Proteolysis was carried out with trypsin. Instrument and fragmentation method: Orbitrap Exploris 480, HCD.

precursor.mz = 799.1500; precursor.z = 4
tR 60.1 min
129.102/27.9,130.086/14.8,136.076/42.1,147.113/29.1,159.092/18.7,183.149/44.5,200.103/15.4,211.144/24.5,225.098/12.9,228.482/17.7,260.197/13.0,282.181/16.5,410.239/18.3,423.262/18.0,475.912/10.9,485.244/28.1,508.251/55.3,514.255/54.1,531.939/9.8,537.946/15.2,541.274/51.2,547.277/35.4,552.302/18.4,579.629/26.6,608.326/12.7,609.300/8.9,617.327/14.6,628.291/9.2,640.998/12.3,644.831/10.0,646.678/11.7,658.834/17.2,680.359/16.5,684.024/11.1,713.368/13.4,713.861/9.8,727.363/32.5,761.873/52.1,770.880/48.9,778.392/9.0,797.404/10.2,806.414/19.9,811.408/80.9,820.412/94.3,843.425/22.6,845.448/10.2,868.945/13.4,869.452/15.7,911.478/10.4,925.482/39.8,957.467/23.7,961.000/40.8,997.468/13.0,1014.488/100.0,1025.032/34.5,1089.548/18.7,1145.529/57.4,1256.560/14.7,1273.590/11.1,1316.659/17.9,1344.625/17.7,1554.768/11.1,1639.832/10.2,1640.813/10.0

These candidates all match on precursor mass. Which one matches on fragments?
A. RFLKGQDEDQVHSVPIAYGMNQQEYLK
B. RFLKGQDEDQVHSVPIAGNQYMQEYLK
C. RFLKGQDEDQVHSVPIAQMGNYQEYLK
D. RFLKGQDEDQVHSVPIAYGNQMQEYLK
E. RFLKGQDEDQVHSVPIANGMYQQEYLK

Selected: C, RFLKGQDEDQVHSVPIAQMGNYQEYLK. Count the b and y ions that match: 26 for A, 27 for B, 29 for C, 27 for D and 26 for E.

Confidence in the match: 99%
Explained peaks:
147.113 → y1
260.197 → y2
423.262 → y3
552.302 → y4
680.359 → y5
843.425 → y6
957.467 → y7
1014.488 → y8
1145.529 → y9
1273.590 → y10
1344.625 → y11
1554.768 → y13
609.300 → b10++
1316.659 → b11
658.834 → b11++
727.363 → b12++
485.244 → b12+++
770.880 → b13++
514.255 → b13+++
1639.832 → b14
820.412 → b14++
547.277 → b14+++
868.945 → b15++
579.629 → b15+++
925.482 → b16++
617.327 → b16+++
961.000 → b17++
640.998 → b17+++
1025.032 → b18++
129.102 → y1-H2O
130.086 → y1-NH3
997.468 → y8-NH3
1256.560 → y10-NH3
628.291 → y10-H2O++
761.873 → b13-H2O++
811.408 → b14-H2O++
183.149 → internal PI-CO
200.103 → internal AQ
211.144 → internal PI
225.098 → internal HS
282.181 → internal PIA
410.239 → internal PIAQ
136.076 → Imm-Y
869.452 → b15++ M+1